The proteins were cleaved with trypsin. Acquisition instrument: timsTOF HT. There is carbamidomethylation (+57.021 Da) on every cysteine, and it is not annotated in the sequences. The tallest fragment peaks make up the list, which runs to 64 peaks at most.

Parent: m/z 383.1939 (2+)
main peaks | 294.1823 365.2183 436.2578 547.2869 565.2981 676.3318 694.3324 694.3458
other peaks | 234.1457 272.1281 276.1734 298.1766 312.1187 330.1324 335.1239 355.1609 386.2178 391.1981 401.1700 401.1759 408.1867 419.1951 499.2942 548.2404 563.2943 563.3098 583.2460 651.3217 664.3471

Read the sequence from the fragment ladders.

From precursor m/z 383.1939 and charge 2+, the neutral mass comes to 764.373 Da.

Here is the y series, read from the C-terminus and starting from water plus a proton (19.018):
y2 294.1823: +275.1645 = tentatively F + K, order unknown
y3 365.2183: +71.0360 = A
y4 436.2578: +71.0395 = A
y5 565.2981: +129.0403 = E
y6 694.3458: +129.0477 = E
From the last y ion to the intact peptide (MH+): 71.03 = A

b ladder, starting at 1.007 for a proton, read from the N-terminus:
b 330.1324: +329.1251 = a gap of unknown composition
b 401.1700: +71.0376 = A
Whole peptide (MH+, less water) minus the last b ion: 346.20 = a gap of unknown composition

Partial sequence: AEEAA[275.1645 Da].

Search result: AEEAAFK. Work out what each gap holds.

275.1645 = FK (calculated 275.163)
The peptide's calculated mass is 764.370 Da.

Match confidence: very high
Peak annotations: int. EAA = 272.1281 | y2-H2O+ = 276.1734 | y2+ = 294.1823 | b3-H2O+ = 312.1187 | b3+ = 330.1324 | y3+ = 365.2183 | b4+ = 401.1700 | int. EAAF = 419.1951 | y4+ = 436.2578 | y5-H2O+ = 547.2869 | y5+ = 565.2981 | y6-H2O+ = 676.3318 | y6+ = 694.3458